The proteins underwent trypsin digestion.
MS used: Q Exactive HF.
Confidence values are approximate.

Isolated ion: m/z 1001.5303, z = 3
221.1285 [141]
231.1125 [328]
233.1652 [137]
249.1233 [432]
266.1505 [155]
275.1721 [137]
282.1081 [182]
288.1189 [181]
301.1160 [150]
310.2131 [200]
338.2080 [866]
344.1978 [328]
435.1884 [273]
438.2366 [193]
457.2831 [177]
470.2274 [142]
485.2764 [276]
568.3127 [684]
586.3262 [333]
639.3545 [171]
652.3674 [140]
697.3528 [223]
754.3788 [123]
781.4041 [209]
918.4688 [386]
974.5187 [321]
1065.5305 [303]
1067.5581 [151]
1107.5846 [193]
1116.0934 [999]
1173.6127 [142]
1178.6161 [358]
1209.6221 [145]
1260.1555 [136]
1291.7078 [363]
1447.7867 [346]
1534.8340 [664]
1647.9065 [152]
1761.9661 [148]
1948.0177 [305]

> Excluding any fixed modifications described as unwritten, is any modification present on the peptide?
Yes, list cyclisation to pyroglutamate on the N-terminus.

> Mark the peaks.
275.1721 = y2, 438.2366 = y3, 652.3674 = y5, 781.4041 = y6, 918.4688 = y7, 1065.5305 = y8, 1178.6161 = y9, 1291.7078 = y10, 1447.7867 = y12, 1534.8340 = y13, 1647.9065 = y14, 1761.9661 = y15, 1948.0177 = y17, 974.5187 = y17^2, 1067.5581 = y19^2, 1116.0934 = y20^2, 1173.6127 = y21^2, 338.2080 = b3, 485.2764 = b4, 586.3262 = b5, 1107.5846 = y20-17^2, 568.3127 = b5-18, 639.3545 = b6-18, 754.3788 = b7-18, 310.2131 = a3, 457.2831 = a4, 221.1285 = int. FT-28, 231.1125 = int. FT-18, 249.1233 = int. FT, 288.1189 = int. TAD, 301.1160 = int. GEN, 435.1884 = int. FTAD, 470.2274 = int. PSVGE

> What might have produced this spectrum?
* [Gln->pyro-Glu]-QLLFTADPSVGENISGVILFHETLYQK (confidence 0.99)

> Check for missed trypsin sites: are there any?
Zero.

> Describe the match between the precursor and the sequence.
The calculated m/z equals 1001.5218; accordingly, the error equals +8.4 ppm.

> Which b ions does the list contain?
b3, b4 and b5.

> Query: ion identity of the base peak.
For m/z 1116.0934, the assignment is y20^2: the last 20 residues (PSVGENISGVILFHETLYQK), charge 2+.